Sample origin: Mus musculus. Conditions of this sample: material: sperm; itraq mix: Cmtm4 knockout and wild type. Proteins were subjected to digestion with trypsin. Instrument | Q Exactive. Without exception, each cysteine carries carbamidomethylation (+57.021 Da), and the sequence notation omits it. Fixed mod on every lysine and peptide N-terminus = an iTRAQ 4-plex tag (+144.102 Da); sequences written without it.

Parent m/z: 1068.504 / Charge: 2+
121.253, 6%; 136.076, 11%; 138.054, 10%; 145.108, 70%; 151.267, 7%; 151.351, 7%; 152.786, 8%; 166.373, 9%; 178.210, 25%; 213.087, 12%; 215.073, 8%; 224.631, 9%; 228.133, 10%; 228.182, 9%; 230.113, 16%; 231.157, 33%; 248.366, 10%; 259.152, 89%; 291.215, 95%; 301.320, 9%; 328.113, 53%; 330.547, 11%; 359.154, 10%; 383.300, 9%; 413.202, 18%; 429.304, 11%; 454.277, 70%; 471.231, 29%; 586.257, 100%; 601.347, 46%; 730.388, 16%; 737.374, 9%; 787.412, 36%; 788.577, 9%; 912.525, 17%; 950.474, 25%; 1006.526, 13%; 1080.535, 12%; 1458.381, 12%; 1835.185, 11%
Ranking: {"NPDDITQEEYGEFYK": 0.99}
Chemical formula: C90[13C]6H138N20[15N]2O33
Calculated monoisotopic mass: 2134.9939 Da
Matched intensity: 73%
Bonds covered: 9 of 14
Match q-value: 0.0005
Protein match: Heat shock protein HSP 90-beta (Hsp90ab1, P11499)
Location: 292-306
Neutral mass: 2134.993 Da
Residues whose order the peaks leave open: P2-D3, I5-E9
Marked peaks:
136.076: imm(Y)
145.108: intact tag
213.087: int. PD
230.113: int. TQ
231.157: a1
259.152: b1
291.215: y1
328.113: int. PDD
359.154: int. TQE
454.277: y2
471.231: b3
586.257: b4
601.347: y3
730.388: y4
787.412: y5
950.474: y6